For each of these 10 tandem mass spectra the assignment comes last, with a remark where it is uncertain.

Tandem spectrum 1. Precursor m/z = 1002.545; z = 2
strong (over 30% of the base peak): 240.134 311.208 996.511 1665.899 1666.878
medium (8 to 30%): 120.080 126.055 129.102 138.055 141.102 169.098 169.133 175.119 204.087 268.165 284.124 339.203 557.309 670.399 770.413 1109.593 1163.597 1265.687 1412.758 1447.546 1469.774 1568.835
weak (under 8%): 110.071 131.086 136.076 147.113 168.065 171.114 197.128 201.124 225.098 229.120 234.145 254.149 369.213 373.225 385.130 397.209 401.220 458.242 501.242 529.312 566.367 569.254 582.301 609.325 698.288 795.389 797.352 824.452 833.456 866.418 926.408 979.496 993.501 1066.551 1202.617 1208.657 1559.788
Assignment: APAVPVGFGVIPEGLVGPGDR (secure)
Peak identities: {"120.080": "immonium F", "141.102": "a2", "169.098": "b2", "169.133": "int(VP-CO)", "171.114": "int(AV)", "175.119": "y1", "197.128": "int(VP)", "240.134": "b3", "254.149": "int(PVG)", "268.165": "int(PAV)", "284.124": "int(PEG)", "311.208": "a4", "339.203": "b4", "397.209": "int(IPEG)", "401.220": "int(PVGF)", "458.242": "int(PVGFG)", "501.242": "y5", "557.309": "int(PVGFGV)", "582.301": "y6-H2O", "770.413": "y8", "824.452": "y17-H2O++", "833.456": "y17++", "979.496": "y10-NH3", "996.511": "y10", "1109.593": "y11", "1208.657": "y12", "1265.687": "y13", "1412.758": "y14", "1469.774": "y15", "1568.835": "y16", "1665.899": "y17"}

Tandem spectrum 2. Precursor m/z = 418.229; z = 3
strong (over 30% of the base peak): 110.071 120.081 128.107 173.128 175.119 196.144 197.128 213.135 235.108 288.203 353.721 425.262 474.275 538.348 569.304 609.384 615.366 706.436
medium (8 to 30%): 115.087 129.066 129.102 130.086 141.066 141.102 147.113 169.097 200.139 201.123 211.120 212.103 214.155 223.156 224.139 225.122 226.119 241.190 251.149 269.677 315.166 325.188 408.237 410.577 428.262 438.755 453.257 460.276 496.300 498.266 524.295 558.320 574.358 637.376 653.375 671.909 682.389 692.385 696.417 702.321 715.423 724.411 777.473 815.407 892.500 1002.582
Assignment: LPNLLGHETMK (probable)
Peak identities: {"110.071": "immonium H", "129.102": "y1-H2O", "130.086": "y1-NH3", "147.113": "y1", "325.188": "b3", "702.321": "y6", "815.407": "y7"}

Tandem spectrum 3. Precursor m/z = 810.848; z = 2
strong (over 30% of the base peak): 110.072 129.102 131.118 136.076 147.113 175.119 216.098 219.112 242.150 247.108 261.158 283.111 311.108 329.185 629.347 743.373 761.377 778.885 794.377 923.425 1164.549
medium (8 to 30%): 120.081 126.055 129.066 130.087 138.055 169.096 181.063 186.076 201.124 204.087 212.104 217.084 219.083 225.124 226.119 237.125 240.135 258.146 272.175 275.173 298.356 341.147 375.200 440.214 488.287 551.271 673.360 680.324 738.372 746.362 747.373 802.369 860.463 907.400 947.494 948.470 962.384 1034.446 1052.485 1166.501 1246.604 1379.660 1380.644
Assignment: M[Oxidation]YTDM[Oxidation]SVSADLNNK (secure)
Peak identities: {"129.102": "y1-H2O", "130.087": "y1-NH3", "136.076": "immonium Y", "147.113": "y1", "240.135": "int(VSA-H2O)", "247.108": "b2-CH4SO", "258.146": "int(VSA)", "261.158": "y2", "283.111": "a2", "311.108": "b2", "375.200": "y3", "488.287": "y4", "743.373": "y7-H2O", "761.377": "y7", "860.463": "y8", "947.494": "y9", "1246.604": "y12-CH4SO"}

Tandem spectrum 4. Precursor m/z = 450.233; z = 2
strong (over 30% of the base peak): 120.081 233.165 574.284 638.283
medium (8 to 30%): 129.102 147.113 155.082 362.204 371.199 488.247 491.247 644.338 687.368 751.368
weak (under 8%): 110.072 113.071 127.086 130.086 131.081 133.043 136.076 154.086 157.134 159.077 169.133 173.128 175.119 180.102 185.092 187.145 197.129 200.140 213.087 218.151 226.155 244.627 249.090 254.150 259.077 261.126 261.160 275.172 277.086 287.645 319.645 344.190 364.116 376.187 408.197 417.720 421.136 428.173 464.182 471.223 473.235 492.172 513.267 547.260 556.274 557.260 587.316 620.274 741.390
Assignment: ASPGVPSER (probable)
Peak identities: {"131.081": "a2", "159.077": "b2", "175.119": "y1", "244.627": "y4++", "371.199": "y7++", "471.223": "y4-NH3", "488.247": "y4", "587.316": "y5", "644.338": "y6", "741.390": "y7"}

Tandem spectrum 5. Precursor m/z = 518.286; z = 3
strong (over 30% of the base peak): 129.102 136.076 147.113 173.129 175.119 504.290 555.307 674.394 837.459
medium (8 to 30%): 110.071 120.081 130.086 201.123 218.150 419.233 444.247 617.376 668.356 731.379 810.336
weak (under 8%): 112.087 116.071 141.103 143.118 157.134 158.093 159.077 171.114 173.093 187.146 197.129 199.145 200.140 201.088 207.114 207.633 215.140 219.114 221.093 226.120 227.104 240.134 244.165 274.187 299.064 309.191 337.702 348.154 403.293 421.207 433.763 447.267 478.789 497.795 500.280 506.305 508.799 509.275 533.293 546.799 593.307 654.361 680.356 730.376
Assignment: RREPITLQDPEAK (probable)
Peak identities: {"112.087": "immonium R-NH3", "129.102": "y1-H2O", "130.086": "y1-NH3", "147.113": "y1", "200.140": "y2-H2O", "201.123": "y2-NH3", "218.150": "y2", "433.763": "b7++", "444.247": "y4", "497.795": "b8++", "546.799": "b9-NH3++", "555.307": "b9++", "668.356": "b11++"}

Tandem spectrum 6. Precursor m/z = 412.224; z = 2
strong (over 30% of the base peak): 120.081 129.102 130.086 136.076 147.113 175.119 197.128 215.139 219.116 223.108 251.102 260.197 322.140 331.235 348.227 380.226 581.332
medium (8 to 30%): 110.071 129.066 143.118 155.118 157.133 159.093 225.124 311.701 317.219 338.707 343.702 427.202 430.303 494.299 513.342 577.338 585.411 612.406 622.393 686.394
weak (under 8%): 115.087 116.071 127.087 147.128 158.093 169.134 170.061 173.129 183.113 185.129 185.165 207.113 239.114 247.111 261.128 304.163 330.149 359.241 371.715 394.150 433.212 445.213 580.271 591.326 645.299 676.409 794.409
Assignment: M[Oxidation]VM[Oxidation]LGLK (secure)
Peak identities: {"129.102": "y1-H2O", "130.086": "y1-NH3", "147.113": "y1", "183.113": "b2-CH4SO", "219.116": "a2", "247.111": "b2", "260.197": "y2", "317.219": "y3", "330.149": "b3-CH4SO", "338.707": "y6++", "380.226": "prec-CH4SO++", "394.150": "b3", "430.303": "y4", "513.342": "y5-CH4SO", "577.338": "y5", "612.406": "y6-CH4SO", "676.409": "y6"}

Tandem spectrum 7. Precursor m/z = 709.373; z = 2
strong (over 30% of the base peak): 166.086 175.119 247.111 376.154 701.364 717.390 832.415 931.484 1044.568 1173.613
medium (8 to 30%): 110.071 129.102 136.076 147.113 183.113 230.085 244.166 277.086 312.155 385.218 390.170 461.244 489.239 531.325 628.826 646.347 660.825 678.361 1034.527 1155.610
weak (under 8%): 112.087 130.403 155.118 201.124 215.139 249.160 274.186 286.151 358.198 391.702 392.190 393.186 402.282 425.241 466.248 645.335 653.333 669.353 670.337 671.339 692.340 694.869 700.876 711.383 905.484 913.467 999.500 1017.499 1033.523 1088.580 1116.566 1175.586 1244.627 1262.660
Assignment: RLDESLSAGSVQR (uncertain)
Peak identities: {"112.087": "immonium R-NH3", "175.119": "y1", "286.151": "y2-NH3", "385.218": "b3", "1033.523": "y10", "1244.627": "y12-NH3"}

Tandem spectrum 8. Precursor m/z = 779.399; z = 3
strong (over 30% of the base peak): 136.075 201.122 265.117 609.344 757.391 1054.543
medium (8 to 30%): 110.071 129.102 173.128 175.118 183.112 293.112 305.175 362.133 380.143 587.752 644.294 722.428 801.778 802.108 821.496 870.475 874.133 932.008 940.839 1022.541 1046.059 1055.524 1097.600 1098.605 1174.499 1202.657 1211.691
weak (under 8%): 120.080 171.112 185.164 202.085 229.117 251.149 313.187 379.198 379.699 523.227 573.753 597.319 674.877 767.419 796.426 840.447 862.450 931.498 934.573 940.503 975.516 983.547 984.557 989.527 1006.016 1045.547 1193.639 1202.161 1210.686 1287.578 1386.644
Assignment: EVPTLDRADM[Oxidation]EELVIPTHVR (probable)
Peak identities: {"110.071": "immonium H", "175.118": "y1", "201.122": "a2", "229.117": "b2", "305.175": "y5++", "609.344": "y5", "722.428": "y6", "821.496": "y7", "934.573": "y8", "1006.016": "y17++", "1022.541": "y18-CH4SO++", "1054.543": "y18++"}

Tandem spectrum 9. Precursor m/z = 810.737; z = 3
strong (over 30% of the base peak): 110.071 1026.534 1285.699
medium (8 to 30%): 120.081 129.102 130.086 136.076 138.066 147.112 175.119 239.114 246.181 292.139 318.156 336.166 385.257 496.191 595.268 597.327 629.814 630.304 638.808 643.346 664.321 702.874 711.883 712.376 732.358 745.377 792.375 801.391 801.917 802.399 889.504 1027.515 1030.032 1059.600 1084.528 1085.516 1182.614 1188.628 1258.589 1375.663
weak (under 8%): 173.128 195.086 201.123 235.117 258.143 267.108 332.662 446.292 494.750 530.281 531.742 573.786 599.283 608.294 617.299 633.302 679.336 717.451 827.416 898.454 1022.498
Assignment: RTGPHDPLGGASSLGEATEPDPLR (probable)
Peak identities: {"110.071": "immonium H", "175.119": "y1", "258.143": "int(SLG)", "292.139": "int(GPH)", "332.662": "b6++", "385.257": "y3", "494.750": "b10++", "573.786": "b12++", "597.327": "y5", "608.294": "b13-H2O++", "617.299": "b13++", "664.321": "b6", "802.399": "b17++", "827.416": "y7", "898.454": "y8", "1027.515": "y9", "1084.528": "y10"}

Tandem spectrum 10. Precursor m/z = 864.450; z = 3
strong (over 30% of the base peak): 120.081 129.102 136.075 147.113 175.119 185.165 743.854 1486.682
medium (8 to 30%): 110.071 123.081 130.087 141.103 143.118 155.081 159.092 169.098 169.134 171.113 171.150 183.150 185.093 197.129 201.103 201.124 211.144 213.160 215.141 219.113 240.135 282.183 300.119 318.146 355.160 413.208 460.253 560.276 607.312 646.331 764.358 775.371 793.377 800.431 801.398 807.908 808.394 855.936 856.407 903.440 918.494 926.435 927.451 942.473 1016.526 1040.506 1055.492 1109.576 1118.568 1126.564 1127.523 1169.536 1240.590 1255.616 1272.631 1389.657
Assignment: GIVQNLHSM[Oxidation]LPIQQLQEWGVER (probable)
Peak identities: {"110.071": "immonium H", "143.118": "a2", "159.092": "immonium W", "171.113": "b2", "175.119": "y1", "460.253": "y4", "646.331": "y5", "775.371": "y6", "903.440": "y7", "1016.526": "y8", "1109.576": "b10", "1126.564": "y9-H2O", "1255.616": "y10-NH3", "1272.631": "y10"}

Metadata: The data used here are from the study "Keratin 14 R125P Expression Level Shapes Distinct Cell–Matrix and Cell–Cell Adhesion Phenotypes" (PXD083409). Derived from Homo sapiens. The study asks how the expression level of the dominant keratin 14 R125P mutation, which causes epidermolysis bullosa simplex, reshapes the adhesome and matrisome. Integrin adhesion complexes were isolated from isogenic human keratinocyte lines expressing defined ratios of wild-type and mutant K14 and quantified by label-free spectral-count proteomics. Sample details: material: integrin adhesion complexes from keratinocytes; time: 72 h culture; extract: DTBP-crosslinked integrin adhesion complex isolation, in-gel trypsin digestion. Peptides were produced with trypsin as the protease. Measurements were performed with Q Exactive HF as the instrument.